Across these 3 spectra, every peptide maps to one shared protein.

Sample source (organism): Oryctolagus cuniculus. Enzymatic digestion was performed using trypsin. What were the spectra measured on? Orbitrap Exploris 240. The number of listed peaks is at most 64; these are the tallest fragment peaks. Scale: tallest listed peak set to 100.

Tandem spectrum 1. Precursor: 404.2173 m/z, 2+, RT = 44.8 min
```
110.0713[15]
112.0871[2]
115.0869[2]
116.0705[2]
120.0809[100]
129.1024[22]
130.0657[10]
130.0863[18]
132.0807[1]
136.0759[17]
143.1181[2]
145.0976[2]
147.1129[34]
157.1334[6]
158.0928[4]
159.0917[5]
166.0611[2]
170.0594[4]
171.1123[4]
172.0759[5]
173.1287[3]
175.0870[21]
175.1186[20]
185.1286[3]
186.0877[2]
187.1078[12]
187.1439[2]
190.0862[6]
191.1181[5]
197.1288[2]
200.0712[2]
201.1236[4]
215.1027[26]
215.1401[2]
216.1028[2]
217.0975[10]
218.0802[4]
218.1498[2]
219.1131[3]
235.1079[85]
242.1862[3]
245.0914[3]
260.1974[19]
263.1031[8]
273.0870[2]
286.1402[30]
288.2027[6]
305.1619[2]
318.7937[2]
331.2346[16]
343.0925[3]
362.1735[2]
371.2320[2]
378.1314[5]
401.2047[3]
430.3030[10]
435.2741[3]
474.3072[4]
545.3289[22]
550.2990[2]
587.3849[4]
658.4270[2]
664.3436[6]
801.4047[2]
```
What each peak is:
y1+ 147.1129
y2+ 260.1974
y3+ 331.2346
y4+ 430.3030
y5+ 545.3289
b2+ 263.1031
b3+ 378.1314
y1-H2O+ 129.1024
y1-NH3+ 130.0863
y2-H2O+ 242.1862
b2-H2O+ 245.0914
a2+ 235.1079
VA-CO internal 143.1181
AL-CO internal 157.1334
VA internal 171.1123
AL internal 185.1286
DV-CO internal 187.1078
DV internal 215.1027
DVA internal 286.1402
FDV internal 362.1735
immonium F 120.0809
Potential peptides:
1. DFDVALK, probability 0.99
Another precursor seems to contribute: FYVHNDIFR, charge 3, m/z 404.20; its peaks: y1+ 175.1186, y3+ 435.2741, y4+ 550.2990, y5+ 664.3436, y6+ 801.4047

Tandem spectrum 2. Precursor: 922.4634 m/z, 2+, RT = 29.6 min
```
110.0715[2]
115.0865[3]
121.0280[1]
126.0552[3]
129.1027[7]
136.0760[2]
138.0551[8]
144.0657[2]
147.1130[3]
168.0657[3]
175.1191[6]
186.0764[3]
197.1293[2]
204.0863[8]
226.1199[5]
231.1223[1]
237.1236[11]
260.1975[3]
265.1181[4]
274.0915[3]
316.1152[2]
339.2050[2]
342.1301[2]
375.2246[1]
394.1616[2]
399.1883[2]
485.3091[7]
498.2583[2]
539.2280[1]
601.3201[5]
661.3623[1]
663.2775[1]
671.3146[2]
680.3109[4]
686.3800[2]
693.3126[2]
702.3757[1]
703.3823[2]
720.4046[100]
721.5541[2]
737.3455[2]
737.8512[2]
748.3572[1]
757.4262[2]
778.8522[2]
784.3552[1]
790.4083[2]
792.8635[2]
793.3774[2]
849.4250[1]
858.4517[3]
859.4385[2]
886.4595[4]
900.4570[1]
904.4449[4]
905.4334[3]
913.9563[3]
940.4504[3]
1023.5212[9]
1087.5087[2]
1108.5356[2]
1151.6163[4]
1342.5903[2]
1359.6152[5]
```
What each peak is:
y1+ 147.1130
y2+ 260.1975
y4+ 485.3091
y6+ 686.3800
y7+ 757.4262
y8+ 886.4595
y9+ 1023.5212
y10+ 1151.6163
y12++ 661.3623
y14++ 790.4083
b2+ 265.1181
b3+ 394.1616
b6+ 693.3126
b9+ 1087.5087
b12+ 1359.6152
b12++ 680.3109
b14++ 792.8635
y1-H2O+ 129.1027
b8-H2O+ 940.4504
b12-NH3+ 1342.5903
b12-H2O++ 671.3146
b14-NH3++ 784.3552
a2+ 237.1236
prec-NH3++ 913.9563
EEG internal 316.1152
PQL internal 339.2050
immonium H 110.0715
immonium Y 136.0760
Potential peptides:
1. TYEEGLKHEASNPQLK, probability 0.99

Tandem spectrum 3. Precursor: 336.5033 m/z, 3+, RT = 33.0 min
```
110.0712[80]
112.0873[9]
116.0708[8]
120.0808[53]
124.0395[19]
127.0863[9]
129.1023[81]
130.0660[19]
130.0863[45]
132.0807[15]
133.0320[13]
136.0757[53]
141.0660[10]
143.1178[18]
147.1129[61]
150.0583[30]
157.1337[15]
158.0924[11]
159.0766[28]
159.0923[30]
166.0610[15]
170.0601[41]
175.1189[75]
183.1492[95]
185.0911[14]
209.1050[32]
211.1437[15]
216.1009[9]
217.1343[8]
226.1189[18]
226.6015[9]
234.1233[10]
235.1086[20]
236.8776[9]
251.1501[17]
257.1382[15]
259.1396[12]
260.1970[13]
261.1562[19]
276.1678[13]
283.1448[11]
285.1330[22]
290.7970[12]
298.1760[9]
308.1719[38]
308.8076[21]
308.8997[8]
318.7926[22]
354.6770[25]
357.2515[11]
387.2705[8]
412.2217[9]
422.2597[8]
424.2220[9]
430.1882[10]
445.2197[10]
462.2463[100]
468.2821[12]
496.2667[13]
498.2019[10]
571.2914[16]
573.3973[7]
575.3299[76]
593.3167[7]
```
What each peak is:
y1+ 147.1129
y2+ 261.1562
y3+ 424.2220
y4+ 571.2914
y5++ 354.6770
y1-H2O+ 129.1023
y1-NH3+ 130.0863
a2+ 159.0766
immonium H 110.0712
immonium F 120.0808
immonium Y 136.0757
Potential peptides:
1. DAIHFYNK, probability 0.99

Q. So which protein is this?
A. Stress-induced-phosphoprotein 1 (STIP1, A0A5F9C7Q4).

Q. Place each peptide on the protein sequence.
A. TYEEGLKHEASNPQLK (140-155), DFDVALK (286-292), DAIHFYNK (364-371).

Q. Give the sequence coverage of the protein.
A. The peptides cover 31 of the 589 residues, i.e. 5%.